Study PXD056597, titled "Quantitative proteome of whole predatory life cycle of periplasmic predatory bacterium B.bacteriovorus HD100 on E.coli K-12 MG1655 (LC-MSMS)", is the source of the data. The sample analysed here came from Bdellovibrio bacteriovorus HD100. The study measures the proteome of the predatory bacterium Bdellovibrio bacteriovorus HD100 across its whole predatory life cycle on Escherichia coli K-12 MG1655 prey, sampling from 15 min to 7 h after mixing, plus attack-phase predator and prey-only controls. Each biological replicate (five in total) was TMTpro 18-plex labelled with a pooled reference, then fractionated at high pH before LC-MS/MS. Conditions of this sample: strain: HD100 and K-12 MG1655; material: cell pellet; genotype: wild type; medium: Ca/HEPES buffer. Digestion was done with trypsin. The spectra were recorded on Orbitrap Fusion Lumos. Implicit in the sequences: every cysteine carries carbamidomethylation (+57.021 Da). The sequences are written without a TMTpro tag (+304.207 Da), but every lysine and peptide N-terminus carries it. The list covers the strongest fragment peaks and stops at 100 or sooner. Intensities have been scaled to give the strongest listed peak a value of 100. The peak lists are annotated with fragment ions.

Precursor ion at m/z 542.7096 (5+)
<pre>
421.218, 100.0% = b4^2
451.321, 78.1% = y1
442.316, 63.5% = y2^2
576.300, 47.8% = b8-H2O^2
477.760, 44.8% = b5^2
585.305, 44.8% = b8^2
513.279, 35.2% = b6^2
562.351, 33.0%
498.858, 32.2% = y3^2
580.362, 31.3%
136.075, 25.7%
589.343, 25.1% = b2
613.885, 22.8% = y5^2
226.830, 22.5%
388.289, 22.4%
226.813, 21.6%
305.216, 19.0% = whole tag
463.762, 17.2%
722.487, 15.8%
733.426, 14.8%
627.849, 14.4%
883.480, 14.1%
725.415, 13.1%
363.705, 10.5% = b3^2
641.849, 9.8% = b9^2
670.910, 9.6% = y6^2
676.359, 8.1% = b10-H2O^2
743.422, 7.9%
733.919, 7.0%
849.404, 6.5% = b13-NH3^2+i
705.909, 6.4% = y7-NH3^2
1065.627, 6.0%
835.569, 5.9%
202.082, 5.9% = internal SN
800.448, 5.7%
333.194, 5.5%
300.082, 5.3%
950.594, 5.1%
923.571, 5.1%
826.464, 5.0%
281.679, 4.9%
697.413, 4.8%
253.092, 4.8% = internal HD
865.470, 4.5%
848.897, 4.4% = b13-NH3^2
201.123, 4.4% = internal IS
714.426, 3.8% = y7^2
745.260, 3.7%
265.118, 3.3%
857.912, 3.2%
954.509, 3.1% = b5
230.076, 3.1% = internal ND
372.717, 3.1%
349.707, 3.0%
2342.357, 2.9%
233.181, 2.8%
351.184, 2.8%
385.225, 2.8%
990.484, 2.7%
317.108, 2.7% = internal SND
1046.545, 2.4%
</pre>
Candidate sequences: {"FHHDLASGISNDDLKK": "secure, 99%"}
Mods: only the fixed ones
Molecular formula: C102[13C]21H196N26[15N]6O35
Calculated monoisotopic mass: 2708.5067 Da
Share of listed intensity explained: 63%
Backbone bonds with an ion: 12 of 15
Taxon: Bdellovibrio bacteriovorus
Residues whose order the peaks leave open: F1-H2, S7-G8